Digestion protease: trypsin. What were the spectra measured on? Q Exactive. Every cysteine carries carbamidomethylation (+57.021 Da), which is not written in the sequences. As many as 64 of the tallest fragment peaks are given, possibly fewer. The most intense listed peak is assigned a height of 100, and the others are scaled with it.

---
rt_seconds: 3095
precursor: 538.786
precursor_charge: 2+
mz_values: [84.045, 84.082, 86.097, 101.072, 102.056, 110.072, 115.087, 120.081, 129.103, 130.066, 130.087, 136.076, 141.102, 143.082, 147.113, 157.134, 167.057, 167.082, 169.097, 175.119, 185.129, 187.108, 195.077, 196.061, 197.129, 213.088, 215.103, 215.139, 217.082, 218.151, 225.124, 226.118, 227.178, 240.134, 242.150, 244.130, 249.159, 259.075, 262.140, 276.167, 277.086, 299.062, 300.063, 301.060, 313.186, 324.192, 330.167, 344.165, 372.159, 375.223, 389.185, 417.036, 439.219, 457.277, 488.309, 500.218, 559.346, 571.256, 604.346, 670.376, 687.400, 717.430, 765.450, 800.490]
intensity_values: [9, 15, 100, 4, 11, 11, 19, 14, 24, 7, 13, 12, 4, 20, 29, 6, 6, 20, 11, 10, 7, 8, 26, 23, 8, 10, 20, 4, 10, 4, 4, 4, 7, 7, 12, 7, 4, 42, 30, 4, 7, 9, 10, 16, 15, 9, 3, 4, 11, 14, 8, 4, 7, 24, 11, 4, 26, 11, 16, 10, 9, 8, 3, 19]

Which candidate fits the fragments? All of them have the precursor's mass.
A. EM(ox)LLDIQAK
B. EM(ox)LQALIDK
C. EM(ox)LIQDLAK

EM(ox)LQALIDK, choice B. How many b and y ions match? 5 for A, 8 for B and 5 for C.

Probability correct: 99%
Peak identities: y(1) +K = 147.113 | y(2) +D = 262.140 | y(3) +I = 375.223 | y(4) +L = 488.309 | y(5) +A = 559.346 | y(6) +Q = 687.400 | y(7) +L = 800.490 | b(2) +EM(ox) = 277.086 | y(1)-18 = 129.103 | y(1)-17 = 130.087 | y(2)-18 = 244.130 | y(6)-17 = 670.376 | b(2)-64 = 213.088 | b(2)-18 = 259.075 | b(3)-18 = 372.159 | b(4)-18 = 500.218 | b(5)-18 = 571.256 | a(1) = 102.056 | AL-28 internal = 157.134 | AL internal = 185.129 | LI internal = 227.178 | LQ internal = 242.150 | LQA internal = 313.186 | M(ox)LQ internal = 389.185 | Imm-E-18 = 84.045 | Imm-K-17 = 84.082 | Imm-L/I = 86.097 | Imm-Q = 101.072